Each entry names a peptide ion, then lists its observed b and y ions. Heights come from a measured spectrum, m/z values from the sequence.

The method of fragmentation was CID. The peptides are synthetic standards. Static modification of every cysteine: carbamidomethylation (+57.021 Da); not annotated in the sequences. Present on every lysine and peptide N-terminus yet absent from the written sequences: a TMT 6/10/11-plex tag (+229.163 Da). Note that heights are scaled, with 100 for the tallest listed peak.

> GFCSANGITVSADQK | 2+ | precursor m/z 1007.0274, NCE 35
287.192	1	b(1)
376.276	13	y(1)
434.260	8	b(2)
504.334	100	y(2)
594.291	14	b(3)
619.361	15	y(3)
681.323	16	b(4)
690.398	14	y(4)
752.360	17	b(5)
777.430	61	y(5)
866.403	35	b(6)
876.499	20	y(6)
923.424	40	b(7)
977.547	66	y(7)
1036.508	53	b(8)
1090.631	9	y(8)
1137.556	23	b(9)
1147.652	23	y(9)
1236.624	30	b(10)
1261.695	19	y(10)
1323.656	9	b(11)
1332.732	10	y(11)
1394.694	7	b(12)
1419.764	13	y(12)
1509.720	95	b(13)
1579.795	6	y(13)
1637.779	8	b(14)
1726.863	2	y(14)

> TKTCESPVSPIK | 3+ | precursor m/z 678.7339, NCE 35
293.710	5	y(3)^2
331.218	2	b(1)
337.226	4	y(4)^2
344.742	3	b(2)^2
376.276	29	y(1)
395.265	3	b(3)^2
435.287	6	y(6)^2
475.281	9	b(4)^2
478.803	2	y(7)^2
489.360	10	y(2)
539.802	48	b(5)^2
583.318	100	b(6)^2
586.413	78	y(3)
623.339	6	y(9)^2
631.844	13	b(7)^2
681.379	9	b(8)^2
688.476	1	b(2)
724.895	52	b(9)^2
772.513	12	y(5)
773.421	6	b(10)^2
789.523	1	b(3)
829.963	9	b(11)^2
852.492	7	y(11)^2
869.566	37	y(6)
949.554	1	b(4)
956.598	15	y(7)
1078.597	5	b(5)
1085.640	2	y(8)
1165.629	14	b(6)
1346.719	1	y(10)
1361.750	4	b(8)
1448.782	3	b(9)

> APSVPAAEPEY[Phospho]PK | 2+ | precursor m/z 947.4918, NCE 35
301.207	23	b(1)
376.276	12	y(1)
398.260	2	b(2)
473.328	52	y(2)
485.292	24	b(3)
584.361	88	b(4)
655.815	19	y(9)^2
681.413	2	b(5)
705.349	2	y(10)^2
716.358	22	y(3)
748.865	4	y(11)^2
752.450	15	b(6)
797.392	12	y(12)^2
823.488	25	b(7)
845.401	13	y(4)
952.530	60	b(8)
1071.496	2	y(6)
1142.533	15	y(7)
1178.625	19	b(10)
1213.570	17	y(8)
1310.623	100	y(9)
1409.692	5	y(10)
1421.655	17	b(11)
1496.724	6	y(11)
1593.776	28	y(12)

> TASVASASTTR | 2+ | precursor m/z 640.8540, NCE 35
276.167	7	y(2)
331.218	10	b(1)
377.214	7	y(3)
396.714	2	y(8)^2
402.255	7	b(2)
440.230	5	y(9)^2
464.246	7	y(4)
475.749	5	y(10)^2
489.287	49	b(3)
535.283	56	y(5)
588.355	100	b(4)
622.315	68	y(6)
659.393	46	b(5)
693.353	51	y(7)
746.425	34	b(6)
792.421	39	y(8)
817.462	27	b(7)
879.453	10	y(9)
904.494	27	b(8)
950.490	12	y(10)
1005.541	10	b(9)
1106.589	24	b(10)

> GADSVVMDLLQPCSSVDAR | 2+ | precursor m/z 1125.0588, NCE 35
358.229	4	b(2)
361.183	2	y(3)
460.251	1	y(4)
473.256	54	b(3)
547.283	1	y(5)
560.288	17	b(4)
634.315	3	y(6)
659.356	24	b(5)
758.425	23	b(6)
794.346	2	y(7)
795.884	2	y(14)^2
888.935	2	y(16)^2
889.465	20	b(7)
891.399	97	y(8)
946.448	1	y(17)^2
1004.492	100	b(8)
1019.457	19	y(9)
1117.576	4	b(9)
1132.542	8	y(10)
1230.660	33	b(10)
1245.626	66	y(11)
1358.719	78	b(11)
1360.653	31	y(12)
1491.693	21	y(13)
1590.761	19	y(14)
1615.802	1	b(13)
1689.830	4	y(15)
1776.862	35	y(16)
1789.866	1	b(15)
1888.935	1	b(16)
1891.889	4	y(17)

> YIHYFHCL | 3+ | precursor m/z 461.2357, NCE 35
132.102	2	y(1)
292.133	43	y(2)
322.192	76	b(3)^2
370.165	48	y(5)^2
393.234	9	b(1)
403.724	28	b(4)^2
429.191	13	y(3)
438.695	15	y(6)^2
477.258	17	b(5)^2
506.318	81	b(2)
545.787	100	b(6)^2
576.260	24	y(4)
643.377	26	b(3)
739.323	50	y(5)
806.440	9	b(4)
953.508	30	b(5)

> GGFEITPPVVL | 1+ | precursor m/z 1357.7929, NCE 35
491.282	5	b(3)
524.344	12	y(5)
620.324	29	b(4)
733.408	31	b(5)
834.456	100	b(6)
931.509	3	b(7)
1127.630	25	b(9)
1226.698	51	b(10)